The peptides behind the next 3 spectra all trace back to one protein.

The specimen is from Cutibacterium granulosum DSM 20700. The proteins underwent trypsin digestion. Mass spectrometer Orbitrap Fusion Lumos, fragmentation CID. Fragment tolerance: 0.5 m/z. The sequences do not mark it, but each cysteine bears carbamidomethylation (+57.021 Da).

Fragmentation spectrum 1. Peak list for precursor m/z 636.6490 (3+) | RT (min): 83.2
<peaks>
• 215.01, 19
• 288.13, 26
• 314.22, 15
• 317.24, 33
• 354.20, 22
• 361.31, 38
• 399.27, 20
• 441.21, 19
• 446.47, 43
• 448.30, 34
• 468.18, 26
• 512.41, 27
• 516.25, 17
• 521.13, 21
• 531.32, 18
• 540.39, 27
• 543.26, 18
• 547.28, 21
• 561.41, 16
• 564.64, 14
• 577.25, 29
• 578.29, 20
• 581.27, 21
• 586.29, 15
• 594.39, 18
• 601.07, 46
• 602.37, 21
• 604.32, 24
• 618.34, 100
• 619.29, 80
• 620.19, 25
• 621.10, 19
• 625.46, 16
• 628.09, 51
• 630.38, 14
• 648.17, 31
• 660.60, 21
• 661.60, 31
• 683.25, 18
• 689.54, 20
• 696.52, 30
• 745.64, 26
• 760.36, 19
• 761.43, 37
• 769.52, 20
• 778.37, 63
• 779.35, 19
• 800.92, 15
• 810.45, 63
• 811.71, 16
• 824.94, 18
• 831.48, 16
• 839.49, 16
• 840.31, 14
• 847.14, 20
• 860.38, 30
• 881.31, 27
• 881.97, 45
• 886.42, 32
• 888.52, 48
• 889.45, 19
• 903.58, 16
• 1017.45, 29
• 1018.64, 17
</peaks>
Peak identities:
317.24 → y3+
354.20 → b3-H2O+
441.21 → b4-H2O+
446.47 → y8++
448.30 → y4+
540.39 → y10++
547.28 → y5+
604.32 → y12++
618.34 → y6+
778.37 → y7+
779.35 → y7+ isotope
824.94 → b16++
886.42 → b9+
1017.45 → b10+
1018.64 → b10+ isotope
Possible identities:
1. EEISEIGAGMICAVMGLK (high)

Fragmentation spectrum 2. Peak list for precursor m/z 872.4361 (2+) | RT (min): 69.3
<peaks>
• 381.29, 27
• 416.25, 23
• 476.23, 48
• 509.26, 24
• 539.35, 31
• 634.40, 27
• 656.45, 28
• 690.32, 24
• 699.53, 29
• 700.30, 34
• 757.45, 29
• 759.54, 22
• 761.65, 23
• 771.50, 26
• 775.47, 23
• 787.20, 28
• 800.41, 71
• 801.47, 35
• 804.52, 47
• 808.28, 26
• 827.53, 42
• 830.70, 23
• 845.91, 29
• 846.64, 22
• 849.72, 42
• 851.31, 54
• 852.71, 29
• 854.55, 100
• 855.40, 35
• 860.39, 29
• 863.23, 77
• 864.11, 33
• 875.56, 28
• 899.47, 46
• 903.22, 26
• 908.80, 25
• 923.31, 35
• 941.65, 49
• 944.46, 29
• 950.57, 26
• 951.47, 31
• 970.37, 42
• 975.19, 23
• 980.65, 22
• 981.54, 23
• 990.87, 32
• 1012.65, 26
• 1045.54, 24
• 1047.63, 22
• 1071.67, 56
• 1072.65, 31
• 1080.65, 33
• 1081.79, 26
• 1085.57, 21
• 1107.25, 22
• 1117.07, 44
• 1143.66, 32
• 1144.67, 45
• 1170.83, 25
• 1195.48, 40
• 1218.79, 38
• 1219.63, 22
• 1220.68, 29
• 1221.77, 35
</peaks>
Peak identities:
381.29 → y3+
509.26 → b6-NH3+
539.35 → y5+
656.45 → b7-NH3+
699.53 → y6+
757.45 → b8-NH3+
800.41 → y7+
801.47 → y7+ isotope
827.53 → b9-H2O+
863.23 → prec-H2O++
899.47 → y8+
944.46 → b10+
970.37 → y9+
1045.54 → b11+
1071.67 → y10+
1072.65 → y10+ isotope
1218.79 → y11+
1219.63 → y11+ isotope
Possible identities:
1. GVLANAFTAVTCGTSFK (fairly high)

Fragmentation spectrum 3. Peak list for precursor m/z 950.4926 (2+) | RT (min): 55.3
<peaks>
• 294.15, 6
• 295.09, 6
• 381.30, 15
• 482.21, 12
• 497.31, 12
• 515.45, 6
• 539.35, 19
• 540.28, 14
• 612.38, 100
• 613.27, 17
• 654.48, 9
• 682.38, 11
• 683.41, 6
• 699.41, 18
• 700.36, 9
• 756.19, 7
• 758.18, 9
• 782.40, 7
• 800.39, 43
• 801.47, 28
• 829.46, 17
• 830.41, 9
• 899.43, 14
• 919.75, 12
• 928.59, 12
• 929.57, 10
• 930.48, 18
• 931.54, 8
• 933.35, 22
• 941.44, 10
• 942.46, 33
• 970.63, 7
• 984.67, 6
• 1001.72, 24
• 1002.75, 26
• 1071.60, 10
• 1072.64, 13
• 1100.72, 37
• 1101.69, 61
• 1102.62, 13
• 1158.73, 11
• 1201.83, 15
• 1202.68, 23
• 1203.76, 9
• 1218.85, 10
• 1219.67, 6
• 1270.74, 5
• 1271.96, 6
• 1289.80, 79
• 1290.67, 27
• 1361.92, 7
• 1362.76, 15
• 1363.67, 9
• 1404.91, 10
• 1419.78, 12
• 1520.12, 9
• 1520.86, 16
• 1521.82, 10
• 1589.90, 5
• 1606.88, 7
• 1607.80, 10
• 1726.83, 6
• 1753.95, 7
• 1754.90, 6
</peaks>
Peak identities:
294.15 → y2+
381.30 → y3+
482.21 → y4+
497.31 → b5+
539.35 → y5+
654.48 → a7+
682.38 → b7+ or y6-NH3+
699.41 → y6+
700.36 → y6+ isotope
782.40 → y7-H2O+
800.39 → y7+
829.46 → b8+
830.41 → b8+ isotope
899.43 → y8+
930.48 → b9+
931.54 → b9+ isotope
941.44 → prec-H2O++
942.46 → prec-NH3++
970.63 → y9+
984.67 → b10-NH3+
1001.72 → b10+
1071.60 → y10+
1100.72 → b11+
1201.83 → b12+
1218.85 → y11+
1219.67 → y11+ isotope
1289.80 → y12+
1290.67 → y12+ isotope
1361.92 → b13+
1589.90 → b16-NH3+
1606.88 → b16+
1726.83 → y17-NH3+
1753.95 → b17+
1754.90 → b17+ isotope
Possible identities:
1. RGVLANAFTAVTCGTSFK (high)

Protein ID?
Elongation factor G (fusA, A0A9X5LUN3).

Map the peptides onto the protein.
RGVLANAFTAVTCGTSFK (248-265), GVLANAFTAVTCGTSFK (249-265), EEISEIGAGMICAVMGLK (366-383).

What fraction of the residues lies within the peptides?
The peptides cover 36 of the 697 residues, i.e. 5%.